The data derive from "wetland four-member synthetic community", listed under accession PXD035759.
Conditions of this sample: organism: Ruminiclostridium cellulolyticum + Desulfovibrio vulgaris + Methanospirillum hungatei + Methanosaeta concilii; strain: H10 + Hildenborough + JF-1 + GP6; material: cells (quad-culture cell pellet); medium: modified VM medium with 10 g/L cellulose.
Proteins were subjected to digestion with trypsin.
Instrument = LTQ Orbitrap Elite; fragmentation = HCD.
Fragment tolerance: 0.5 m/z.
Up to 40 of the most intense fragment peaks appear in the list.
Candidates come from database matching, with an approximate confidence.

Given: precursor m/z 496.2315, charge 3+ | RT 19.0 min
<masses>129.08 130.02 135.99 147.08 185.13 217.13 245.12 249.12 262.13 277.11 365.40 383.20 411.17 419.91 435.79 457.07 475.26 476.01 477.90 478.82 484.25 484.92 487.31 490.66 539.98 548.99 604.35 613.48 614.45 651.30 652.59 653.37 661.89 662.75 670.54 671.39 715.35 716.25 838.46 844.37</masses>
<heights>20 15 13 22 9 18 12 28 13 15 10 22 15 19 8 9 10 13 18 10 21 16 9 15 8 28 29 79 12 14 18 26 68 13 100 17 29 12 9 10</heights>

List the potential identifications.
FNEEEGVRDTYK
Conf.: 99%
Lower-ranked matches: n/a

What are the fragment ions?
ion	m/z
y1-H2O	129.08
imm(Y)	135.99
y1	147.08
b2-NH3	245.12
b2	262.13
y3	411.17
y7++	419.91
y8++	484.25
y9++	548.99
y10++	613.48
y11++	670.54
y7	838.46

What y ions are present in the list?
y1, y3, y7, y8, y9, y10 and y11.